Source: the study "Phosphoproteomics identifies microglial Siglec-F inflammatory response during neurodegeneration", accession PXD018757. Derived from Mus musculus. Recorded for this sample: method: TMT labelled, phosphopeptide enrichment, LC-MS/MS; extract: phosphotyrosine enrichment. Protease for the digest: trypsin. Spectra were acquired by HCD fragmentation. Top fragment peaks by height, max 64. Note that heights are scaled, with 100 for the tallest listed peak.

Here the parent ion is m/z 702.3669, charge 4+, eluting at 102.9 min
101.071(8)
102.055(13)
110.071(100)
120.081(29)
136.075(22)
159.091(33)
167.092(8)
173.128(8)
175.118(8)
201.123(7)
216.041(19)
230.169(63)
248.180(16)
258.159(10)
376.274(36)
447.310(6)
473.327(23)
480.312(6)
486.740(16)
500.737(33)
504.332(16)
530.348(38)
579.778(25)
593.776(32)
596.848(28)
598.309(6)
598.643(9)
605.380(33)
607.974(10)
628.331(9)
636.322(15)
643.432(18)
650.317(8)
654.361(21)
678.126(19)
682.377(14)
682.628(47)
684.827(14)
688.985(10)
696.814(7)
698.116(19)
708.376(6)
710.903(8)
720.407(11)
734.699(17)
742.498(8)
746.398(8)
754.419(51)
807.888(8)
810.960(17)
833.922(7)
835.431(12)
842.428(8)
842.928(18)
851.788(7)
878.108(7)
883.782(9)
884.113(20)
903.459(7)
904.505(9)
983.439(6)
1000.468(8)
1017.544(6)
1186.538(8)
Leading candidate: [TMT6plex]-ERLY[Phospho]EWISIDK[TMT6plex]DDTGAK[TMT6plex]
Match confidence: 0.99
Modifications: a TMT 6/10/11-plex tag on the N-terminus, phosphorylation on Y4, a TMT 6/10/11-plex tag on K11 and a TMT 6/10/11-plex tag on K17
Matched intensity: 50%
Bonds covered: 13 of 16
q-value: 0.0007
Source protein: Phosphatidylinositol 3,4,5-trisphosphate 5-phosphatase 2 (Inppl1, Q6P549)
Residues: 884-900
Species: Mus musculus
Neutral mass: 2805.438 Da
Residues the ladder does not order: E1-R2, L3-E5
Peak assignments: immonium E at 102.055; immonium Y at 136.075; immonium W at 159.091; internal IS-CO at 173.128; internal IS at 201.123; immonium Y(ph) at 216.041; cleaved tag at 230.169; b2 2+ at 258.159; y1 at 376.274; y2 at 447.310; b5 2+ at 500.737; y3 at 504.332; b6 2+ at 593.776; y7 2+ at 596.848; y4 at 605.380; b7 2+ at 650.317; y8 2+ at 654.361; b8-H2O 2+ at 684.827; parent-NH3 4+ at 698.116; y9 2+ at 710.903; y5 at 720.407; b13 3+ at 734.699; y10 2+ at 754.419; b10 2+ at 807.888; y11 2+ at 810.960; y6 at 835.431; b5-NH3 at 983.439; b5 at 1000.468; b6 at 1186.538